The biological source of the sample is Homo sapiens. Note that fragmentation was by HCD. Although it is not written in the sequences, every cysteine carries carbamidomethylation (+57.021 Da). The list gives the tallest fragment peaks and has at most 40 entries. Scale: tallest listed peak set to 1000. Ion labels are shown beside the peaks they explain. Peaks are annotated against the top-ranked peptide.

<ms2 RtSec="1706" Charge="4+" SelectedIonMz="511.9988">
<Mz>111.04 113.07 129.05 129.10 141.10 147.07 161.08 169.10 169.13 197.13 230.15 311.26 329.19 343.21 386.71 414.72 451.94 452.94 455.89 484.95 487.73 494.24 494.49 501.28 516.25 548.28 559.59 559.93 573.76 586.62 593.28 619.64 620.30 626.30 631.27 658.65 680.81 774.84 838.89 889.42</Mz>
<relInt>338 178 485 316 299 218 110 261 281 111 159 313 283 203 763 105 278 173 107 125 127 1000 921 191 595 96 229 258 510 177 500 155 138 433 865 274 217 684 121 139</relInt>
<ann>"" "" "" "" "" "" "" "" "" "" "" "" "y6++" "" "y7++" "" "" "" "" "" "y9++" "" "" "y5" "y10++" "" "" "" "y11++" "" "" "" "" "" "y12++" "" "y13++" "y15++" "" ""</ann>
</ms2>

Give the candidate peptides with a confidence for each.
RVLQGMVDDGSDDRPAGTR
Confidence in the match: confident, 99%

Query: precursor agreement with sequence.
Error in ppm: -4.6 (calculated m/z 512.0012).

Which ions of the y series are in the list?
y5, y6, y7, y9, y10, y11, y12, y13 and y15.

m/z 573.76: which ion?
m/z 573.76 is y11++: the last 11 residues (DGSDDRPAGTR), charge 2+.